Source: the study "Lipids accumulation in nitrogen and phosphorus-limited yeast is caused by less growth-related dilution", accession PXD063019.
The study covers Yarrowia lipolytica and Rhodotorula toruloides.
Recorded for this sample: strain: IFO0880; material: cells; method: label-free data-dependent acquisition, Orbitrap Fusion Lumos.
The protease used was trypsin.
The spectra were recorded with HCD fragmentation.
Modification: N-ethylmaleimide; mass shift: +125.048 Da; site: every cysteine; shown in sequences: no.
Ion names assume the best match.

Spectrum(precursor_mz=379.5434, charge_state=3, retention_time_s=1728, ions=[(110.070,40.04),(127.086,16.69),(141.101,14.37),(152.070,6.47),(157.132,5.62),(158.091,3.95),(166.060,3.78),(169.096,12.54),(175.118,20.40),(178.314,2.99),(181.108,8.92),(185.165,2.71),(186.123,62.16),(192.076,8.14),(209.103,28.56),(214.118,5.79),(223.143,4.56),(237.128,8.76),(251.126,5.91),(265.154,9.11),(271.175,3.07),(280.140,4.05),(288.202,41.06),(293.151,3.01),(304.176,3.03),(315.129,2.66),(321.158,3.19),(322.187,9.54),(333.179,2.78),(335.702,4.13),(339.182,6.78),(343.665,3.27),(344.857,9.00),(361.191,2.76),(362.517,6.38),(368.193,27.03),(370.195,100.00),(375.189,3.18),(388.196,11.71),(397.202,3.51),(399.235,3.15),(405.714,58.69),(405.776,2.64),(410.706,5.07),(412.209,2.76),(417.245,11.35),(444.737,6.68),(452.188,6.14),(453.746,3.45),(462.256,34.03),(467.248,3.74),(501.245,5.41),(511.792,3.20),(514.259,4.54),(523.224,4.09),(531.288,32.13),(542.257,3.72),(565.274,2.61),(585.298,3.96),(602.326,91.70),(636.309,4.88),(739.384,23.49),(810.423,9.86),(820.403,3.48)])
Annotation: 370.195: y6++, 602.326: y5, 186.123: a2, 405.714: y7++, 288.202: y2, 110.070: immonium H, 462.256: y8++, 531.288: y4, 209.103: int. AH, 739.384: y6, 175.118: y1, 417.245: y3, 810.423: y7, 322.187: int. LAH, 181.108: int. AH-CO, 452.188: int. HANE, 214.118: b2, 514.259: y4-NH3, 280.140: int. AHA, 585.298: y5-NH3, 158.091: y1-NH3, 397.202: y7-NH3++, 453.746: y8-NH3++, 511.792: y9++, 399.235: y3-H2O, 271.175: y2-NH3, 293.151: y5-NH3++, 361.191: y6-H2O++, 315.129: int. ANE
Call: NVLAHANEIR
How sure: very high
Matched intensity: 73%
Bonds covered: 9 of 9
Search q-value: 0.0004
From protein: U3 small nucleolar RNA-associated protein 10 (FGENESH: predicted gene_13.77, A0A0K3CT51)
Precursor neutral mass: 1135.608 Da
Order not shown by the fragments: none